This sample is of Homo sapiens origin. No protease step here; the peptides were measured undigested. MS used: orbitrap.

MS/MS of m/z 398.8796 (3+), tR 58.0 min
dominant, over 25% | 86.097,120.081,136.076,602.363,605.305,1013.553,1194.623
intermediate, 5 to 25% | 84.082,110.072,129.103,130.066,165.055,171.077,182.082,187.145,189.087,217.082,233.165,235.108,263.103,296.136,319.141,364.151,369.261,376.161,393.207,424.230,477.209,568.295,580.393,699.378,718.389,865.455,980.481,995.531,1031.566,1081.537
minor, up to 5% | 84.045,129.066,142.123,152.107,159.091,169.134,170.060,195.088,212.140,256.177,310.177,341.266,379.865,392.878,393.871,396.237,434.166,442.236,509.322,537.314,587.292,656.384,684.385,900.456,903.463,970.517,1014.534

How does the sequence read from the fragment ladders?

Since the precursor at m/z 398.8796 has charge 3+, its neutral mass is 1193.617 Da.

y series, reading in from the C-terminus, initial value water plus a proton (19.018):
y1 182.082: +163.064 = Y
y2 319.141: +137.059 = H
y3 376.161: +57.020 = G
y4 477.209: +101.048 = T
y5 605.305: +128.096 = K
y6 718.389: +113.084 = L/I
y7 865.455: +147.066 = F
y8 980.481: +115.026 = D
y9 1081.537: +101.056 = T
Remaining mass between the last y ion and MH+: 113.09 = L/I

The peptide matched here is LTDFIKTGHY; its mass is calculated as 1193.608 Da. These steps cannot tell L from I.

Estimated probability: 99%
Fragment matches:
y1 182.08
y2 319.14
y3 376.16
y4 477.21
y5 605.31
y6 718.39
y7 865.46
y8 980.48
y9 1081.54
b9 1013.55
y5-H2O 587.29
y7-H2O++ 424.23
b9-H2O 995.53
a2 187.15
prec-H2O+++ 392.88
prec-NH3+++ 393.21
prec 1194.62
internal TD-CO 189.09
internal GH 195.09
internal TD 217.08
internal DF-CO 235.11
internal DF 263.10
internal TGH 296.14
internal TDF 364.15
Imm-K-NH3 84.08
Imm-L/I 86.10
Imm-H 110.07
Imm-F 120.08
Imm-Y 136.08